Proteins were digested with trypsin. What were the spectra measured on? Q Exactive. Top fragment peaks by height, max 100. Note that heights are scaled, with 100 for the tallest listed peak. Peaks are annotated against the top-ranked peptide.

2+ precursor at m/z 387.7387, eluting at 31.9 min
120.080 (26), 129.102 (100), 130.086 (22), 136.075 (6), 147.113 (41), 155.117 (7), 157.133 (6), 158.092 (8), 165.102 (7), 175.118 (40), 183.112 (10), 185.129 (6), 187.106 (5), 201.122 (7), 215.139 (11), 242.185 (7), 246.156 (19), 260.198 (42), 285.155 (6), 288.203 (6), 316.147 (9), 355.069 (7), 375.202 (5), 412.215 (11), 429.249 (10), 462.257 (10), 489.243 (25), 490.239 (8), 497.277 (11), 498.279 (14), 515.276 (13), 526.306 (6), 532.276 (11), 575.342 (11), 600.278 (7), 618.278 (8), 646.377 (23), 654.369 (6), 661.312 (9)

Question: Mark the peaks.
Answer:
147.113: y1
260.198: y2
462.257: y4
575.342: y5
646.377: y6
515.276: b5
129.102: y1-H2O
130.086: y1-NH3
242.185: y2-H2O
183.112: b2-NH3
497.277: b5-H2O

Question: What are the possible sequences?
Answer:
1. KAISDLK | 99%

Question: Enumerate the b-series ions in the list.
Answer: b5.